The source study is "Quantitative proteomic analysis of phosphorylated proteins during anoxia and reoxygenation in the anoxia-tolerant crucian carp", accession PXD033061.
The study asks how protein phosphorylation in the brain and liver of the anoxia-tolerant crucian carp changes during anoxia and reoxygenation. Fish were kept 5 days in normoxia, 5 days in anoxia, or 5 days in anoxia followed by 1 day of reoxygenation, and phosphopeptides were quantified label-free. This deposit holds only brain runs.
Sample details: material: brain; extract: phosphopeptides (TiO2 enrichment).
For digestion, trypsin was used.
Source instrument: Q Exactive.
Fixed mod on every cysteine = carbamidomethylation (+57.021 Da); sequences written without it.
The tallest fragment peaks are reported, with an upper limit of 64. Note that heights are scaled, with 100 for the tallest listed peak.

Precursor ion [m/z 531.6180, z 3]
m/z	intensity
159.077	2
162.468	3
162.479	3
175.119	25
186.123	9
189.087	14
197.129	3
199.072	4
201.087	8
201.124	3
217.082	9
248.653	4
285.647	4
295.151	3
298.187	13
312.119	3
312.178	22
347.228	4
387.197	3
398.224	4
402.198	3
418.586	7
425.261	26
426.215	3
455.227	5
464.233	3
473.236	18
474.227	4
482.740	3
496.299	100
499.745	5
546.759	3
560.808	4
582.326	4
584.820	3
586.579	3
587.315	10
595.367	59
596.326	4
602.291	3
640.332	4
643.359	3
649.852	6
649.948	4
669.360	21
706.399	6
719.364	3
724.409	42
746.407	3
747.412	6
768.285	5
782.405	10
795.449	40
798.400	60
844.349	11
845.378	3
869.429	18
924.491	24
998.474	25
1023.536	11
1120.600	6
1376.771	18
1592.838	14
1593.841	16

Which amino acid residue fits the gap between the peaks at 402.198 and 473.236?
Delta = 71.038; match: alanine (A) (residue mass 71.037).

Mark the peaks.
m/z 159.077: int TG
m/z 175.119: y1
m/z 186.123: int GK
m/z 189.087: a2
m/z 197.129: int PV
m/z 199.072: b2-H2O
m/z 201.087: int EA
m/z 217.082: b2
m/z 248.653: y4(2+)
m/z 285.647: b6(2+)
m/z 295.151: y2-NH3
m/z 298.187: y5(2+)
m/z 312.178: y2
m/z 398.224: y7(2+)
m/z 402.198: b4
m/z 425.261: y3
m/z 426.215: b9-H2O(2+)
m/z 455.227: b5-H2O
m/z 473.236: b5
m/z 496.299: y4
m/z 499.745: b10(2+)
m/z 560.808: y10(2+)
m/z 587.315: y11-H2O(2+)
m/z 595.367: y5
m/z 596.326: y11(2+)
m/z 669.360: b7
m/z 706.399: y6-H2O
m/z 724.409: y6
m/z 795.449: y7
m/z 798.400: b8
m/z 869.429: b9
m/z 924.491: y8
m/z 998.474: b10
m/z 1120.600: y10
m/z 1376.771: y13
m/z 1592.838: p
m/z 1593.841: p iso1

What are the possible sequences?
DTGKAPVEAEVAIHR
Confidence: 99%

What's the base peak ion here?
m/z 496.299 = y4; the last 4 residues (AIHR), charge 1+.

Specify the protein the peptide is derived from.
Small ribosomal subunit protein uS10 (LOC113074272, A0A6P6N2X4, Carassius auratus), residues 5 to 19.

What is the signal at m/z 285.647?
The signal at m/z 285.647 corresponds to b6(2+), namely the first 6 residues (DTGKAP), charge 2+.

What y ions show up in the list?
y1, y2, y3, y4, y5, y6, y7, y8, y10, y11 and y13.